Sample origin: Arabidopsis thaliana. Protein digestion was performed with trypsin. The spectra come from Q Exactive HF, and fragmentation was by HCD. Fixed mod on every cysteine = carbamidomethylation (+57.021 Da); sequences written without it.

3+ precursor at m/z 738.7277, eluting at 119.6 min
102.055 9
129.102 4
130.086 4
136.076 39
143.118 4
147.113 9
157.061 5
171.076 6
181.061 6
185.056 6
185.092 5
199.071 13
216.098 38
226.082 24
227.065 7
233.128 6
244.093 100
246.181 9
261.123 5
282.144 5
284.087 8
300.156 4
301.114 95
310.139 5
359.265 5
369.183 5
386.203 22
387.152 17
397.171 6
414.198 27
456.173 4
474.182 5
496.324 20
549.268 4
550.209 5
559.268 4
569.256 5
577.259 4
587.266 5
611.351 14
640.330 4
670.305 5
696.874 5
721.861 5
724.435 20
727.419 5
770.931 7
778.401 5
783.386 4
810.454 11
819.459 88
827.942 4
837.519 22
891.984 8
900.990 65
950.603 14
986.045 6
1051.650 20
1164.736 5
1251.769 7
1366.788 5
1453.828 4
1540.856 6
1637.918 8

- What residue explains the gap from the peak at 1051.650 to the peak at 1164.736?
  Gap of 113.086 observed, consistent with residue mass 113.084 for leucine or isoleucine (L/I).

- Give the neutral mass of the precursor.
  It comes to 2213.161 Da, via (m/z − 1.00728) × 3.

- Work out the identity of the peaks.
  y1: 147.113
y2: 246.181
y3: 359.265
y4: 496.324
y5: 611.351
y6: 724.435
y7: 837.519
y8: 950.603
y9: 1051.650
y10: 1164.736
y11: 1251.769
y12: 1366.788
y13: 1453.828
y13 2+: 727.419
y14: 1540.856
y14 2+: 770.931
y15: 1637.918
y15 2+: 819.459
y16 2+: 900.990
y18 2+: 986.045
b2: 244.093
b3: 301.114
b4: 414.198
b5: 577.259
y1-H2O: 129.102
y1-NH3: 130.086
y15-H2O 2+: 810.454
y16-H2O 2+: 891.984
b2-H2O: 226.082
b2-NH3: 227.065
b3-NH3: 284.087
b4-NH3: 397.171
a2: 216.098
a4: 386.203
a5: 549.268
int(PS): 185.092
int(YP-CO): 233.128
int(YP): 261.123
int(EGI-H2O): 282.144
int(EGI): 300.156
int(PSSD): 387.152
int(PSSDS): 474.182
int(PSSDSL): 587.266
imm(E): 102.055
imm(Y): 136.076

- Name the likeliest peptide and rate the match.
  NEGIYPSSDSLTLLLDHLVK 99%

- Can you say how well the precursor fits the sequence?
  Since the calculated m/z is 738.7266, the error works out to +1.5 ppm.

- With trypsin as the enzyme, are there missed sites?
  There are none.

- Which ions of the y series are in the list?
  y1, y2, y3, y4, y5, y6, y7, y8, y9, y10, y11, y12, y13, y14, y15, y16 and y18.